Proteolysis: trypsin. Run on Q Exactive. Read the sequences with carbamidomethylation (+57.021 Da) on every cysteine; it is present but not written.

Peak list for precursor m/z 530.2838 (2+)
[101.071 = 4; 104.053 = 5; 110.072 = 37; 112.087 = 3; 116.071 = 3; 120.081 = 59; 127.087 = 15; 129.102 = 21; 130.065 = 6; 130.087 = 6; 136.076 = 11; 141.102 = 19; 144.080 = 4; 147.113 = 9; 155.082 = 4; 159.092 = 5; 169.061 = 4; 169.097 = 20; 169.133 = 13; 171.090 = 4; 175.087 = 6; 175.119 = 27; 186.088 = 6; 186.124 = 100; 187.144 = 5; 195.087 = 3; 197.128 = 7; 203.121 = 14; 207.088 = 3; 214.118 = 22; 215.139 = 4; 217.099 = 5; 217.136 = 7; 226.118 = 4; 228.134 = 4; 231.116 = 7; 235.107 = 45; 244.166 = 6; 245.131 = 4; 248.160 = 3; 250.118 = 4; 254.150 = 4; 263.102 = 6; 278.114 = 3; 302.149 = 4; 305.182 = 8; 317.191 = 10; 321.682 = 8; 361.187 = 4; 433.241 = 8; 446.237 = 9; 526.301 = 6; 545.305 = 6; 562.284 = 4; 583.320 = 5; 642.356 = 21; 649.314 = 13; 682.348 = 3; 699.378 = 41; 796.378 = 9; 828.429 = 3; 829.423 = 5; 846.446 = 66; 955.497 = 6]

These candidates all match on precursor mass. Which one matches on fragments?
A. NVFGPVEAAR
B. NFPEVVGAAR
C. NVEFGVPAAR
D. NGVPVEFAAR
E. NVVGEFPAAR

Best fit: A
Looking at matched b and y ions, we get 10 for A, 2 for B, 4 for C, 2 for D and 4 for E.

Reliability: 0.99
Peak labels: a2 at 186.124, y8 at 846.446, Imm-F at 120.081, y7 at 699.378, y1 at 175.119, b2 at 214.118, y6 at 642.356, internal GP-CO at 127.087, internal PV-CO at 169.133, y3 at 317.191, y4 at 446.237, y6^2 at 321.682, internal PV at 197.128, y5 at 545.305, y8-NH3 at 829.423, internal FGP at 302.149, internal GP at 155.082, internal GPV at 254.150, b3 at 361.187, y8-H2O at 828.429, y7-NH3 at 682.348, Imm-R-NH3 at 112.087